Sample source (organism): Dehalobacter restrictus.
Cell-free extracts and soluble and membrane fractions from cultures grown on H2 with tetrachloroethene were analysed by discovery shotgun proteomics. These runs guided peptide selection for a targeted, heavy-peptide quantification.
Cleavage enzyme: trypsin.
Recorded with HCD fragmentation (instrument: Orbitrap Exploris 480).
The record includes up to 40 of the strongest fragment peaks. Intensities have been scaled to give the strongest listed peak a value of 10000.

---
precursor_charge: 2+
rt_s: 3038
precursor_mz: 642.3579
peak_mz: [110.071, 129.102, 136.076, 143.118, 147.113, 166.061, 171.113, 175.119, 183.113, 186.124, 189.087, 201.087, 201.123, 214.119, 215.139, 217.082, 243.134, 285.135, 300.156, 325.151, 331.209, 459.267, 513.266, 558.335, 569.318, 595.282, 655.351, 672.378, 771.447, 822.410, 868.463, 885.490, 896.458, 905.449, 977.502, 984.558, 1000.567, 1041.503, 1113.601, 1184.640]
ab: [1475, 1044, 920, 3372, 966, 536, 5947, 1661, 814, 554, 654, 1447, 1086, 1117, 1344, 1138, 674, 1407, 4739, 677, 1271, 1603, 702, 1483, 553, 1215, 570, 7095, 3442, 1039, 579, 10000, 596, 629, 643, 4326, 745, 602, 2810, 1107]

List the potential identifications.
- VAEVNVNVQGVR [very strong]

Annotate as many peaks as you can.
143.118 = a2, 171.113 = b2, 175.119 = y1, 186.124 = int(VN-CO), 201.087 = int(AE), 214.119 = int(VN), 300.156 = b3, 331.209 = y3, 459.267 = y4, 513.266 = b5, 558.335 = y5, 655.351 = y6-NH3, 672.378 = y6, 771.447 = y7, 868.463 = y8-NH3, 885.490 = y8, 984.558 = y9, 1113.601 = y10, 1184.640 = y11

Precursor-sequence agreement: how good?
That is an error of +1.5 ppm, since the calculated m/z is 642.3570.

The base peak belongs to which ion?
The signal at m/z 885.490 is annotated y8: the last 8 residues (NVNVQGVR), charge 1+.

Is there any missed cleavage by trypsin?
None were missed.